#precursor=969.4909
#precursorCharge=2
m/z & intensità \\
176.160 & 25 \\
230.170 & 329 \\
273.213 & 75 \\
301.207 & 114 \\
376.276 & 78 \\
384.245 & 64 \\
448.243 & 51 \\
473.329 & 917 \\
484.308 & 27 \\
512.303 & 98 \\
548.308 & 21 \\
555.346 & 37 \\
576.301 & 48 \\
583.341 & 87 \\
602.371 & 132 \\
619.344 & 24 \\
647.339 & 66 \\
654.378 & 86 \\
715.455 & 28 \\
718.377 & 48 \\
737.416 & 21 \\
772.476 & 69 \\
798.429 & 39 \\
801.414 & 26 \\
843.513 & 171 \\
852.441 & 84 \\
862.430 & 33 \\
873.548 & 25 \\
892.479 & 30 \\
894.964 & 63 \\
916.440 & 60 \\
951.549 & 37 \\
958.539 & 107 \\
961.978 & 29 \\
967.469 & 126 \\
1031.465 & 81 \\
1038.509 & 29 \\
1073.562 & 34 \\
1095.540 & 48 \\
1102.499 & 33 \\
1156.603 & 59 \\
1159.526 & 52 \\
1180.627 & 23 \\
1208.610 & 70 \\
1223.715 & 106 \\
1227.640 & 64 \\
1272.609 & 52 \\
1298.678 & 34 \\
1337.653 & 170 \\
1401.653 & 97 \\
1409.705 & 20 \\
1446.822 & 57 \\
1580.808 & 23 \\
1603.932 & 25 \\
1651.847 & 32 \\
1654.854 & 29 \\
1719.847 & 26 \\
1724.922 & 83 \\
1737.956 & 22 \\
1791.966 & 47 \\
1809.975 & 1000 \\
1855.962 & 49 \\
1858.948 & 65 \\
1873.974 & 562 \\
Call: (+229.16)-AM(+15.99)QAAM(+15.99)DDAGIEPK(+229.16)
Chance of being right: 0.99
Formula: C75[13C]8H138N18[15N]2O28S2; Theoretical neutral mass: 1936.9640 Da; Matched intensity: 51%; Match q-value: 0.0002; Residues whose order the peaks leave open: none
Ions assigned:
* 376.276 = y1
* 473.329 = y2
* 602.371 = y3
* 715.455 = y4
* 772.476 = y5
* 843.513 = y6
* 958.539 = y7
* 1073.562 = y8
* 301.207 = b1
* 448.243 = b2
* 576.301 = b3
* 647.339 = b4
* 718.377 = b5
* 1156.603 = y9-CH4SO
* 1227.640 = y10-CH4SO
* 1298.678 = y11-CH4SO
* 384.245 = b2-CH4SO
* 512.303 = b3-CH4SO
* 583.341 = b4-CH4SO
* 654.378 = b5-CH4SO
* 801.414 = b6-CH4SO
* 916.440 = b7-CH4SO
* 1031.465 = b8-CH4SO
* 1102.499 = b9-CH4SO
* 1159.526 = b10-CH4SO
* 1272.609 = b11-CH4SO
* 1401.653 = b12-CH4SO
* 273.213 = a1
* 548.308 = a3
* 619.344 = a4
* 230.170 = whole tag

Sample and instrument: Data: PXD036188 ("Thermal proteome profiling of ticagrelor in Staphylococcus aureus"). The material is from Staphylococcus aureus. The sample: tmt mix: ticagrelor doses and temperatures (2D thermal proteome profiling). The proteins had been digested by trypsin. Which instrument? Q Exactive.